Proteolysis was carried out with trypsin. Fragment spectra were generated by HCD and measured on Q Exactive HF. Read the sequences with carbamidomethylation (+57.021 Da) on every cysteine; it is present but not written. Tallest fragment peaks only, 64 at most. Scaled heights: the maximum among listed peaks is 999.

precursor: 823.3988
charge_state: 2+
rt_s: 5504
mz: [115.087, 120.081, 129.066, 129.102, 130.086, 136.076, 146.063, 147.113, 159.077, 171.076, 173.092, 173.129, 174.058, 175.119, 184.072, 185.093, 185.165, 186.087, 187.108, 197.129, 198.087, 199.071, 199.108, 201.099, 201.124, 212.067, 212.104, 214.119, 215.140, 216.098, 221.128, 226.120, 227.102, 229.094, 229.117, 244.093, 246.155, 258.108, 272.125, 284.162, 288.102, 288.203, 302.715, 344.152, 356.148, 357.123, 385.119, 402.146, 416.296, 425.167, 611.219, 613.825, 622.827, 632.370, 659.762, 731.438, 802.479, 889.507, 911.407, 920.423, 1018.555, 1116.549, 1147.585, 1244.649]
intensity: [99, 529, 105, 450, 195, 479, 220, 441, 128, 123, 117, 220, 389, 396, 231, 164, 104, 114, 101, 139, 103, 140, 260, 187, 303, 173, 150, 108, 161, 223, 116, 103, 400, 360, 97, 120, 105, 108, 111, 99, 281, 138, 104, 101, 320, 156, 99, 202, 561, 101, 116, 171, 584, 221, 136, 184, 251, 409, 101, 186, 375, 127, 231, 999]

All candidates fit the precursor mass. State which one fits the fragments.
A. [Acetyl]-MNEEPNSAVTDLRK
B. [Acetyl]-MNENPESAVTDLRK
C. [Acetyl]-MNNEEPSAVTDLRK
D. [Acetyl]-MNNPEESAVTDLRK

It is D, [Acetyl]-MNNPEESAVTDLRK.

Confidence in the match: secure
Labelled peaks:
m/z 1244.649: y11
m/z 622.827: y11 2+
m/z 416.296: y3
m/z 129.102: y1-H2O
m/z 147.113: y1
m/z 889.507: y8
m/z 227.102: int(PE)
m/z 174.058: b1
m/z 1018.555: y9
m/z 229.094: int(NN)
m/z 356.148: int(PEE)
m/z 201.124: int(VT)
m/z 288.102: b2
m/z 199.108: int(PE-CO)
m/z 802.479: y7
m/z 1147.585: y10
m/z 632.370: y5
m/z 146.063: a1
m/z 173.129: int(VT-CO)
m/z 402.146: b3
m/z 130.086: y1-NH3
m/z 201.099: int(NN-CO)
m/z 731.438: y6
m/z 613.825: y11-H2O 2+
m/z 212.104: int(NP)
m/z 159.077: int(SA)
m/z 611.219: b5-NH3
m/z 385.119: b3-NH3
m/z 229.117: int(DL)